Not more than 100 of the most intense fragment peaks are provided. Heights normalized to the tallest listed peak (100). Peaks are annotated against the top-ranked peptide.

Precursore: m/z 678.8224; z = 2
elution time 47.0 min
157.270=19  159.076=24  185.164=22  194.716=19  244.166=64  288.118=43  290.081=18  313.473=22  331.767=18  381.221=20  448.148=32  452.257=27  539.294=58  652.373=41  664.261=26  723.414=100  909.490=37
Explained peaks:
y2 244.166
y3 381.221
y4 452.257
y5 539.294
y6 652.373
y7 723.414
y8 909.490
b2 159.076
b3 288.118
b4 448.148
int. EC[Carbamidomethyl] 290.081
Best match: TGEC[Carbamidomethyl]WAISAHPK (99%)
Formula: C59H89N17O18S; Error: +0.8 ppm; Bonds covered: 9 of 11; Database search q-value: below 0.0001; Species: Bacillus atrophaeus; Neutral mass: 1355.630 Da

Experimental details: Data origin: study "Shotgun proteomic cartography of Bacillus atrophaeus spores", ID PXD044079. Sample from Bacillus atrophaeus ATCC 9372. Experimental condition: strain: ATCC 9372; material: spores; extract: SDS-PAGE single band, trypsin digest. enzyme=trypsin. The mass spectrometer was Q Exactive HF.